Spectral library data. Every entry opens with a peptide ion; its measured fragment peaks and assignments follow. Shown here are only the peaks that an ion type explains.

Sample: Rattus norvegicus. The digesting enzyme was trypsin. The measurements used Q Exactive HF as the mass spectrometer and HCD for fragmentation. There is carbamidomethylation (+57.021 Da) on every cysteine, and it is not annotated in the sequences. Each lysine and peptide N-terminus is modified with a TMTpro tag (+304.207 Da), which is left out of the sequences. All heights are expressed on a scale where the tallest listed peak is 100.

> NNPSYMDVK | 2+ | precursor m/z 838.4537
```text
136.076, 13 "imm Y"
305.214, 61 "tag ion"
348.155, 8 "int(PSY)"
391.263, 20 "a1"
419.258, 100 "b1"
451.320, 92 "y1"
505.306, 47 "a2"
516.274, 10 "b2-17"
533.301, 95 "b2"
550.389, 70 "y2"
594.223, 18 "int(PSYMD)"
665.416, 27 "y3"
689.389, 13 "a4"
717.386, 20 "b4"
796.456, 15 "y4"
852.454, 14 "a5"
880.451, 15 "b5"
959.516, 10 "y5"
1126.514, 19 "b7"
1143.604, 12 "y7"
```
Match confidence: very strong, 99%

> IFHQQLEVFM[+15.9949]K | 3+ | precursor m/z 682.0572
```text
120.081, 83 "imm F"
257.124, 9 "int(QQ)"
305.214, 25 "tag ion"
351.716, 31 "b3^2"
390.303, 21 "a1"
415.746, 82 "b4^2"
418.298, 66 "b1"
451.320, 43 "y1"
471.262, 11 "b5-17^2"
479.775, 67 "b5^2"
534.358, 35 "y2-64"
536.318, 15 "b6^2"
537.372, 10 "a2"
565.367, 100 "b2"
600.839, 14 "b7^2"
674.431, 24 "a3"
702.426, 51 "b3"
780.495, 14 "y4-64"
830.485, 10 "b4"
```
Match confidence: very strong, 99%

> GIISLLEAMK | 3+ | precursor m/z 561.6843
```text
215.139, 9 "int(LE-28)"
243.134, 18 "int(LE)"
305.214, 34 "tag ion"
362.236, 31 "b1"
447.325, 11 "a2"
451.320, 100 "y1"
475.320, 69 "b2"
582.360, 37 "y2"
588.404, 36 "b3"
652.398, 10 "y9-18^2"
653.398, 31 "y3"
657.425, 80 "b4-18"
675.436, 86 "b4"
760.522, 9 "a5"
770.510, 25 "b5-18"
782.438, 9 "y4"
788.521, 53 "b5"
```
Match confidence: very strong, 99%

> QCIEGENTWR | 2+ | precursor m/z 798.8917
```text
158.092, 22 "y1-17"
159.092, 10 "imm W"
175.119, 100 "y1"
305.214, 34 "tag ion"
405.278, 9 "a1"
433.272, 17 "b1"
576.288, 15 "y4"
593.302, 6 "b2"
762.351, 13 "y6"
1164.502, 6 "y9"
```
Match confidence: very strong, 99%

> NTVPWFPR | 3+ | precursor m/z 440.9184
```text
120.081, 24 "imm F"
158.093, 9 "y1-17"
159.092, 11 "imm W"
175.119, 19 "y1"
197.129, 5 "int(VP)"
255.145, 42 "y2-17"
256.144, 28 "int(PW-28)"
272.172, 27 "y2"
284.139, 60 "int(PW)"
305.214, 30 "tag ion"
391.262, 12 "a1"
402.214, 12 "y3-17"
419.240, 20 "y3"
419.257, 100 "b1"
431.208, 8 "int(PWF)"
492.310, 38 "a2"
502.295, 33 "b2-18"
520.305, 78 "b2"
605.320, 26 "y4"
702.372, 63 "y5"
```
Match confidence: very strong, 99%